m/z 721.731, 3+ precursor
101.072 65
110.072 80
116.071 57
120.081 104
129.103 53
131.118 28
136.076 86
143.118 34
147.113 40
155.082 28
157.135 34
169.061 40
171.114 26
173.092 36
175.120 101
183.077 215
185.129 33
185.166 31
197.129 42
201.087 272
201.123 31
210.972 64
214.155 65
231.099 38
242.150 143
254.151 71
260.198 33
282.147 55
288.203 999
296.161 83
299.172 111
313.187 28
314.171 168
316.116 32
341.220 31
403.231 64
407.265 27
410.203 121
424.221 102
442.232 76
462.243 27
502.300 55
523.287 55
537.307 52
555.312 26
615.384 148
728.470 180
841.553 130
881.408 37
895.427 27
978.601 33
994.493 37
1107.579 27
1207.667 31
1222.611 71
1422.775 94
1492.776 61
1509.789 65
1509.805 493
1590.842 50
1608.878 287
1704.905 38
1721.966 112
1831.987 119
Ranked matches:
- E(+14.02)GIQLVSGGTDNHLILVDLR: 0.90
Modified residues: methylation on E1
Protein: Serine hydroxymethyltransferase (glyA, P39148)
Protein's organism: Bacillus subtilis
Neutral mass: 2162.171 Da
Residues whose order the peaks leave open: E1-G2, G8-H13
Annotation: 288.203 y2 | 1509.805 y14 | 1608.878 y15 | 201.087 b2 | 183.077 b2-H2O | 728.470 y6 | 314.171 b3 | 615.384 y5 | 242.150 int. IQ | 841.553 y7 | 1721.966 y16 | 299.172 int. GIQ | 424.221 b4-H2O | 175.120 y1 | 1422.775 y13 | 296.161 b3-H2O | 110.072 imm. H | 442.232 b4 | 101.072 imm. Q | 214.155 int. IQ-CO | 403.231 y3 | 1492.776 y14-NH3 | 116.071 a1 | 502.300 y4 | 537.307 b5-H2O | 173.092 a2 | 143.118 int. GI-CO | 341.220 int. QLV | 171.114 int. GI | 555.312 b5

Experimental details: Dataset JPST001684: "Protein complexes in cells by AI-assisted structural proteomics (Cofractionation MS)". Derived from Bacillus subtilis subsp. subtilis str. 168. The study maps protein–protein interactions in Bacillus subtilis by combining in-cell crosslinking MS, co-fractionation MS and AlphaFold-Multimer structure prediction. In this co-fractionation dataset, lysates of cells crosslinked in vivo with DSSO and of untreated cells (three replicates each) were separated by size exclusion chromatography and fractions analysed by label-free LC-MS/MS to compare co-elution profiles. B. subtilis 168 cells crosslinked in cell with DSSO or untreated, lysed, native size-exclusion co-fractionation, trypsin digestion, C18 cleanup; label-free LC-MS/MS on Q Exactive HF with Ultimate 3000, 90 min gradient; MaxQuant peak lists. Sample conditions: strain: 168. Digestion protease: trypsin.